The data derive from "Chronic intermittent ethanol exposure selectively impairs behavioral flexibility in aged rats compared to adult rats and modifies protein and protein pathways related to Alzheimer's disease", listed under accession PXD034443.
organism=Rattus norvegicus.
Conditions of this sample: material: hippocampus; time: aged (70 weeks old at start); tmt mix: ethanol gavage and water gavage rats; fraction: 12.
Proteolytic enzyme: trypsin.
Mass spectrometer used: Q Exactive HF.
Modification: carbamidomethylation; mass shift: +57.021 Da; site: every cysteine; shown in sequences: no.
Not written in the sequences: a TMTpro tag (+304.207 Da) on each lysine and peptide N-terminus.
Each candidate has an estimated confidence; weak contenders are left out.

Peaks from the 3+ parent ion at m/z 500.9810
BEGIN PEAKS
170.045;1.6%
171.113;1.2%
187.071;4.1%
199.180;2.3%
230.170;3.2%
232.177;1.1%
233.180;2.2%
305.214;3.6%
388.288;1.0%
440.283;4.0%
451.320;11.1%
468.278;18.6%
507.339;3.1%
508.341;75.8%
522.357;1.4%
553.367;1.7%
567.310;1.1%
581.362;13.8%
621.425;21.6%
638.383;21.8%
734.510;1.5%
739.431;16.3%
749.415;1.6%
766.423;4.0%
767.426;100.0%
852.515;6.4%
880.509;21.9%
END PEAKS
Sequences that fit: {"YIGEIIGK": "favoured", "YIGEILGK": "outside chance"}
These differ only by I and L, which have the same mass.
Ions assigned for the first candidate: 171.113 (IG internal), 187.071 (GE internal), 305.214 (intact tag), 440.283 (a1), 451.320 (y1), 468.278 (b1), 508.341 (y2), 553.367 (a2), 581.362 (b2), 621.425 (y3), 638.383 (b3), 734.510 (y4), 739.431 (a4), 749.415 (b4-H2O), 767.426 (b4), 852.515 (a5), 880.509 (b5)